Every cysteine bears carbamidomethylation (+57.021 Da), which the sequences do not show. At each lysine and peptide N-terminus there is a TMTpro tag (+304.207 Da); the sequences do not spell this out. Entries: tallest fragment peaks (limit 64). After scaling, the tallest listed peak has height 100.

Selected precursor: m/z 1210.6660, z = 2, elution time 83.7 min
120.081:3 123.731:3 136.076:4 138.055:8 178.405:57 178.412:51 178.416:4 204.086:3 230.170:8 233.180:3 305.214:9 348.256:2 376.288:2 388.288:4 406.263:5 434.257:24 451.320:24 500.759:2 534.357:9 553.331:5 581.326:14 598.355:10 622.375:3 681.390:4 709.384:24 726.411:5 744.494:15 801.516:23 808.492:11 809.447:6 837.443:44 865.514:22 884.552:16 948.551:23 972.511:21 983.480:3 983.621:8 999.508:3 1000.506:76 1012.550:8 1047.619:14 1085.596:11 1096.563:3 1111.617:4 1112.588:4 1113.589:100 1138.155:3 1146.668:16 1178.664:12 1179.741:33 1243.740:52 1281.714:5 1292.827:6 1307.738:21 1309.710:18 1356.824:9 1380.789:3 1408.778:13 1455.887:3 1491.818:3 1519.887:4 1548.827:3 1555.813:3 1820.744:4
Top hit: EFQQYLPVVM(ox)GPLM(ox)K
Confidence: 99%
Formula: C99[13C]14H180N20[15N]4O29S2
Backbone bonds with an ion: 12 of 14
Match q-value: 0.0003
Source protein: Importin-5 (IPO5, O00410)
Protein positions: 618-632
Organism: Homo sapiens
Peak annotations:
b6 1113.589
b5 1000.506
y9-CH4SO 1243.740
b4 837.443
b3 709.384
b1 434.257
y1 451.320
y5-CH4SO 801.516
y6-CH4SO 948.551
y5 865.514
y9 1307.738
a5 972.511
b8 1309.710
y4-CH4SO 744.494
y7-CH4SO 1047.619
b2 581.326
b9 1408.778
precursor-CH4SO++ 1178.664
a6 1085.596
y4 808.492
y2 598.355
y2-CH4SO 534.357
intact tag 305.214
y10-CH4SO 1356.824
y6 1012.550
a4 809.447
a8 1281.714
a1 406.263
a2 553.331
y7 1111.617
a3 681.390
immonium Y 136.076
y11-CH4SO 1519.887
a9 1380.789
b10-CH4SO 1491.818
b6-NH3 1096.563
b5-NH3 983.480
b10 1555.813
immonium F 120.081

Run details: The sample analysed here came from Homo sapiens. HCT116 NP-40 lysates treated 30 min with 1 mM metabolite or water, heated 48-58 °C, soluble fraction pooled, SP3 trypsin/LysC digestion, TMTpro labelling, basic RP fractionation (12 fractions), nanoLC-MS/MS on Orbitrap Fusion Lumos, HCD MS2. Recorded for this sample: strain: HCT116; material: cell lysate; extract: soluble fraction after 48-58 °C heat gradient; multiplexed treatments: water control, O-acetyl-ADP-ribose, ADP-ribose, nicotinamide, NAD, AMP (1 mM each). Proteins were cut into peptides with trypsin. MS/MS on Orbitrap Fusion Lumos, fragmentation by HCD.